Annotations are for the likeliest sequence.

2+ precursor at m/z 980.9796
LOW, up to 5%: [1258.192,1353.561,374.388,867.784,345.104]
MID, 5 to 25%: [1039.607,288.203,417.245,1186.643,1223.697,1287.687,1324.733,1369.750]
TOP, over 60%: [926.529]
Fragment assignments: y2 288.203, int DDGG 345.104, y3 417.245, y8 926.529, y9 1039.607, y10 1186.643, y11-CH4SO 1223.697, y11 1287.687
Ranking:
- IDDGGDTTM[Oxidation]LPGELIELR | 90%
PTMs: oxidation on M9; Formula: C82H137N21O32S; Error: -0.7 ppm; Matched intensity: 86%; Cleavages seen: 6 of 17; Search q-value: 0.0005; From protein: DNA-directed RNA polymerase subunit beta' (rpoC2, B1XHW1); Protein positions: 1134-1151; Precursor neutral mass: 1959.945 Da

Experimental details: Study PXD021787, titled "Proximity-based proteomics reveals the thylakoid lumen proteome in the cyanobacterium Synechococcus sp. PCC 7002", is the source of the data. Species in the dataset: Synechococcus sp. and Picosynechococcus sp. PCC 7002. The digesting enzyme was trypsin. MS/MS acquired on Q Exactive HF-X. Note that fragments of known charge are reported as if singly charged.